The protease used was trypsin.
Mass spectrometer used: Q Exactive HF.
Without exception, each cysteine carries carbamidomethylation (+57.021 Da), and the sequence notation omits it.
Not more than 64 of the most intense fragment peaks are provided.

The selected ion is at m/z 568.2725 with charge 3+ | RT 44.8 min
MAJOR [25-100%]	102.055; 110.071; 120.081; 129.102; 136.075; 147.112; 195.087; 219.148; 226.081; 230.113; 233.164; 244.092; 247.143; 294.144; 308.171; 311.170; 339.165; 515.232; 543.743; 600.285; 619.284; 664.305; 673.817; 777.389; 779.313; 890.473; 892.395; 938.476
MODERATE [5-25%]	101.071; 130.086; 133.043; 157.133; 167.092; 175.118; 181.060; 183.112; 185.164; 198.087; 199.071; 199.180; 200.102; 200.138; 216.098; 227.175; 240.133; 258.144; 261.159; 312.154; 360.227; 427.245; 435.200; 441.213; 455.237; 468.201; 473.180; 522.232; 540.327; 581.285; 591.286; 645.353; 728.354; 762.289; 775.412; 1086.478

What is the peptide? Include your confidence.
* ENIFLGHLCPSCQK (99%)

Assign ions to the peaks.
147.112 = y1, 435.200 = y3, 522.232 = y4, 619.284 = y5, 779.313 = y6, 892.395 = y7, 515.232 = y8^2+, 1086.478 = y9, 543.743 = y9^2+, 600.285 = y10^2+, 673.817 = y11^2+, 244.092 = b2, 591.286 = b10^2+, 129.102 = y1-H2O, 130.086 = y1-NH3, 258.144 = y2-NH3, 762.289 = y6-NH3, 226.081 = b2-H2O, 339.165 = b3-H2O, 102.055 = a1, 216.098 = a2, 167.092 = int GH-CO, 195.087 = int GH, 233.164 = int IF-CO, 261.159 = int IF, 308.171 = int LGH, 455.237 = int FLGH, 468.201 = int GHLC, 473.180 = int PSCQ, 101.071 = Q immonium, 110.071 = H immonium, 120.081 = F immonium, 133.043 = C(cam) immonium